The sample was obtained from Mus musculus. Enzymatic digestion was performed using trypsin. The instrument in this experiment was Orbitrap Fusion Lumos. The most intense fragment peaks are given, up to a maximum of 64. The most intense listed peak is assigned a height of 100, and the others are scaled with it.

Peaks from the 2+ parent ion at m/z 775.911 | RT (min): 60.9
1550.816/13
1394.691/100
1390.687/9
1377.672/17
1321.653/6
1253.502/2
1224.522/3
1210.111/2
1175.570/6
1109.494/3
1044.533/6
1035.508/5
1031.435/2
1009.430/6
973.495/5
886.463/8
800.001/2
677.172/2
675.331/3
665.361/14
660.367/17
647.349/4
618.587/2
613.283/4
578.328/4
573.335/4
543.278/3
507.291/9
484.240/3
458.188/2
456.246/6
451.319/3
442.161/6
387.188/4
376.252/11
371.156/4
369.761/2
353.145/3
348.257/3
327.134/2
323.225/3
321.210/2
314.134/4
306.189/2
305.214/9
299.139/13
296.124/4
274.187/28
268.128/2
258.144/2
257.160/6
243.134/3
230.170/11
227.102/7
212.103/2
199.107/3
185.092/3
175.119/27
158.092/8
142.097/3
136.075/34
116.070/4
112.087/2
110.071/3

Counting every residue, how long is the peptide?
Peptide length = 12 residues.

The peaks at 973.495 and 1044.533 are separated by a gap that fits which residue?
That is a gap of 71.038, so it matches alanine (A) (residue mass 71.037).

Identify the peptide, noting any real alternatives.
(tmtpro)-AMASPESGLEVR
How sure: near certain, 99%

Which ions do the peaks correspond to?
{"175.119": "y1", "274.187": "y2", "573.335": "y5", "660.367": "y6", "886.463": "y8", "973.495": "y9", "1044.533": "y10", "1175.570": "y11", "376.252": "b1", "507.291": "b2", "578.328": "b3", "665.361": "b4", "1035.508": "b8", "158.092": "y1-NH3", "257.160": "y2-NH3", "647.349": "b4-H2O", "348.257": "a1", "1550.816": "precursor", "258.144": "SGL internal", "296.124": "SPE-H2O internal", "314.134": "SPE internal", "371.156": "PESG internal", "387.188": "ESGL internal", "484.240": "PESGL internal", "613.283": "PESGLE internal", "112.087": "immonium R-NH3", "305.214": "tag ion"}